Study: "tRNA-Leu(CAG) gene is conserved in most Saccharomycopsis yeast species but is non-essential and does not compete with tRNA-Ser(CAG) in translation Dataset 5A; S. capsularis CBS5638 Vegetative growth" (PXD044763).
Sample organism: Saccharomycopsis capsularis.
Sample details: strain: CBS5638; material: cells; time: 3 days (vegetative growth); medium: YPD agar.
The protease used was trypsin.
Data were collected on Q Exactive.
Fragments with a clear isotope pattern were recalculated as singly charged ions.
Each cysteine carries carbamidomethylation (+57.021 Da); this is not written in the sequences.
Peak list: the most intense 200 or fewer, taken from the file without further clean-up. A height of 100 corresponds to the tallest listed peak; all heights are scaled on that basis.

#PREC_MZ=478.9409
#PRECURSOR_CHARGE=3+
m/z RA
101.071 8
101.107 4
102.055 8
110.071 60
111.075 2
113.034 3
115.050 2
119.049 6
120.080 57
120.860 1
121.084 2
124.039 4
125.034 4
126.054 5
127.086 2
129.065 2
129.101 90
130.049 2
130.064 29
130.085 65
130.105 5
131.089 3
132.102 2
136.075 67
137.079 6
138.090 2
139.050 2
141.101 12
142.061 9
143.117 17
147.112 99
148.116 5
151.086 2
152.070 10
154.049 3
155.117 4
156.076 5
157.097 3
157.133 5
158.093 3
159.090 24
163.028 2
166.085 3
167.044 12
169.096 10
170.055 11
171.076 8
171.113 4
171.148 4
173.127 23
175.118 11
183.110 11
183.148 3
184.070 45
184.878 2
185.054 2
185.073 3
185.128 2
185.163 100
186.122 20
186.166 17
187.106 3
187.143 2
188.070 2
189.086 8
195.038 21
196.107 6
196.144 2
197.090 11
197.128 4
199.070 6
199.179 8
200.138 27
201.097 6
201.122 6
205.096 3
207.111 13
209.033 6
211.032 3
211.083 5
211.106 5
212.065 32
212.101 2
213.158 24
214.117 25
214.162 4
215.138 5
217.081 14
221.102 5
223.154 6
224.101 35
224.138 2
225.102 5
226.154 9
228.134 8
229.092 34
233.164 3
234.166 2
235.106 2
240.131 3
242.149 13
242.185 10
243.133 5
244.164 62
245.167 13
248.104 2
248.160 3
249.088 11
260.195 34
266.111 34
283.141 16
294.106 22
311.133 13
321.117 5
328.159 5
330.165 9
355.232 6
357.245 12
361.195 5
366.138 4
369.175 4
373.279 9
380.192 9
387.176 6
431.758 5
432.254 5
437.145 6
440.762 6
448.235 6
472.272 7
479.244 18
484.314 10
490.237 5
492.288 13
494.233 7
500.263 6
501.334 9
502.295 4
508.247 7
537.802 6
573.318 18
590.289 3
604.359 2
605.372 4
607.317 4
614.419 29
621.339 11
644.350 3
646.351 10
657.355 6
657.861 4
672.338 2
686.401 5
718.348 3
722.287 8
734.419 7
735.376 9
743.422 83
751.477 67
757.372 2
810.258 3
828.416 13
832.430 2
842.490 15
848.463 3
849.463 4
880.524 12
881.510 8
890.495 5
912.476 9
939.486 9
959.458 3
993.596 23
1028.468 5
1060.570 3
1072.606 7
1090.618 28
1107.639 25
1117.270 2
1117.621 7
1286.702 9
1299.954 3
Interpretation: NNVNLEHIQILK (almost certain, 99%)
Mods: none
Calculated mass: 1433.7991 Da
Intensity explained: 34%
Bond coverage: 10 of 11
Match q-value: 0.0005
From protein: CCT-beta (DASC09_006810, A0AAV5QFC1)
Residues: 185-196
Measured neutral mass: 1433.801 Da
Order not fixed by the main ion series: none
Peak identities: 101.071 (imm. Q), 101.107 (imm. K), 102.055 (imm. E), 110.071 (imm. H), 111.075 (imm. H iso1), 129.101 (y1-H2O), 130.085 (y1-NH3), 131.089 (y1-NH3 iso1), 147.112 (y1), 148.116 (y1 iso1), 187.143 (y3 2+), 201.097 (a2), 211.083 (b2-H2O), 212.065 (b2-NH3), 229.092 (b2), 242.185 (y2-H2O), 260.195 (y2), 311.133 (b3-NH3), 328.159 (b3), 355.232 (IQI internal), 373.279 (y3), 380.192 (LEH internal), 431.758 (y7-H2O 2+), 432.254 (y7-NH3 2+), 440.762 (y7 2+), 484.314 (y4-NH3), 492.288 (HIQI internal), 494.233 (NLEH internal), 501.334 (y4), 508.247 (EHIQ internal), 614.419 (y5), 751.477 (y6), 880.524 (y7), 993.596 (y8), 1090.618 (y9-NH3), 1107.639 (y9)